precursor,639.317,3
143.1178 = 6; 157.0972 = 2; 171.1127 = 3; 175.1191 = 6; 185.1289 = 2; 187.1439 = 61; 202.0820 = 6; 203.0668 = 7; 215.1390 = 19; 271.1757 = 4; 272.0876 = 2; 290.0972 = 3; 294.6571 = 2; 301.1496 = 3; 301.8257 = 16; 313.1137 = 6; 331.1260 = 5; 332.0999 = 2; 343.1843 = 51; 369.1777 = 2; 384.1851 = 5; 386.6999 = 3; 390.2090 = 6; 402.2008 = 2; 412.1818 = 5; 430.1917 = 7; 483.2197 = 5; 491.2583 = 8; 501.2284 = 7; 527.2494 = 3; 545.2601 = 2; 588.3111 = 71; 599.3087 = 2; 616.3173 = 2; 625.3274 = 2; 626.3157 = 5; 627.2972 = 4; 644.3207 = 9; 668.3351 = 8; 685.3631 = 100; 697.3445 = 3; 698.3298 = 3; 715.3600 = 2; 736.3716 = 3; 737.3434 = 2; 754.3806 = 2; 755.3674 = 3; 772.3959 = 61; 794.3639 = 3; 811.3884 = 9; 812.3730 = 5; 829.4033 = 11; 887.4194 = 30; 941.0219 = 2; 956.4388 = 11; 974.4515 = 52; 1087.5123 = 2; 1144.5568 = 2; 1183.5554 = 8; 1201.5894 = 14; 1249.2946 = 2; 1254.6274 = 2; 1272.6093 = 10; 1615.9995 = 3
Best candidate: TIESNVAGGLSDSPPTSQR
Match confidence: 99%
Monoisotopic mass: 1914.9283 Da | Share of listed intensity explained: 80% | Bonds covered: 13 of 18 | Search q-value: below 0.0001 | Organism: Sordaria macrospora | Precursor neutral mass: 1914.929 Da | Residues whose order the peaks leave open: T1-I2, E3-N5, S17-Q18
Peak identities: y1 (175.1191); y3 (390.2090); y4 (491.2583); y5 (588.3111); y5^2 (294.6571); y6 (685.3631); y6^2 (343.1843); y7^2 (386.6999); y8 (887.4194); y9 (974.4515); y12 (1201.5894); y13 (1272.6093); b2 (215.1390); b5 (545.2601); b6 (644.3207); b7 (715.3600); b9 (829.4033); b12 (1144.5568); y6-17 (668.3351); y9-18 (956.4388); y12-18 (1183.5554); b5-18 (527.2494); b6-18 (626.3157); b6-17 (627.2972); b7-18 (697.3445); b7-17 (698.3298); b8-18 (754.3806); b8-17 (755.3674); b9-18 (811.3884); b9-17 (812.3730); a2 (187.1439); int(VA-28) (143.1178); int(VA) (171.1127); int(SN) (202.0820); int(SD) (203.0668); int(SDS-18) (272.0876); int(SDS) (290.0972); int(SNV) (301.1496); int(ESN-18) (313.1137); int(ESN) (331.1260); int(ESNV) (430.1917)

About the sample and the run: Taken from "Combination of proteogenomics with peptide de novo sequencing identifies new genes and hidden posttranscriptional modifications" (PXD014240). Origin (species): Sordaria macrospora. Recorded for this sample: strain: R19027 (wild type); genotype: wild type; genome: PRJNA391581; material: mycelium; time: 7 days; medium: BMM liquid medium; method: trypsin digestion, pH 8. Cleavage enzyme: trypsin.